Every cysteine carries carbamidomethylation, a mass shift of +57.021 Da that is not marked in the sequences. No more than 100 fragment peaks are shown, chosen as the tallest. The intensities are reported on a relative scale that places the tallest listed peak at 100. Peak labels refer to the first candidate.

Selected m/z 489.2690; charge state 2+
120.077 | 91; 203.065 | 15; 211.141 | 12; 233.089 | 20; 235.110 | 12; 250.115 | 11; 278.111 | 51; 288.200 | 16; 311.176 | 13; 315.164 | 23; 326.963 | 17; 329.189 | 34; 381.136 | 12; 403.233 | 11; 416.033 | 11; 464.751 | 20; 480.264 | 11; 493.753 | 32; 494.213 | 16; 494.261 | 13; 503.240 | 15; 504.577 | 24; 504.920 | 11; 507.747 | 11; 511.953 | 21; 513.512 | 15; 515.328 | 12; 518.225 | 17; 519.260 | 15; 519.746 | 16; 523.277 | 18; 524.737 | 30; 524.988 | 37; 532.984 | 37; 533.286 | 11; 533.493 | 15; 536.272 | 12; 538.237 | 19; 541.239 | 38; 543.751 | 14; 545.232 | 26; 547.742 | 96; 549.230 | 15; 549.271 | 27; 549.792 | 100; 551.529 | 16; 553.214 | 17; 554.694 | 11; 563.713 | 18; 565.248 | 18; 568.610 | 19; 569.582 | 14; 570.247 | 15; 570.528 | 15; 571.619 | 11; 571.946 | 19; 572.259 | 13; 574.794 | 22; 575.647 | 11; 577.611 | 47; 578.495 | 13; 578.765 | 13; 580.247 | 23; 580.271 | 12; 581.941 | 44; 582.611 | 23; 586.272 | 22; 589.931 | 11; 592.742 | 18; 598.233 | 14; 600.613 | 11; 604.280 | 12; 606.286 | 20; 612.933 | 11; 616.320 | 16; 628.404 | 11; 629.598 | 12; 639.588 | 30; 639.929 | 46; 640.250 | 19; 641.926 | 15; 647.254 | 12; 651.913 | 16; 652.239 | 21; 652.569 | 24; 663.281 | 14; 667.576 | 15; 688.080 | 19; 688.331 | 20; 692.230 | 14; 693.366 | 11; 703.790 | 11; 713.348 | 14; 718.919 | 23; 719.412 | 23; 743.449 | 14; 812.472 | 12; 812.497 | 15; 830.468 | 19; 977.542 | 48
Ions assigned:
mz,ion
235.110,b2
288.200,y2
480.264,p-H2O++
515.328,y4
628.404,y5
743.449,y6
812.472,y7-H2O
830.468,y7
977.542,p
Top candidate: FSDLLNIR, fairly high, 90%
PTMs: none; Monoisotopic mass: 976.5342 Da; Explained intensity: 7%; Cleavages seen: 5 of 7; Observed mass: 976.523 Da

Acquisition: Sample species: Cuniculiplasma divulgatum. Conditions of this sample: strain: S5 (JCM 30642T); material: cells; medium: modified DSMZ medium 88. Proteolysis was carried out with trypsin.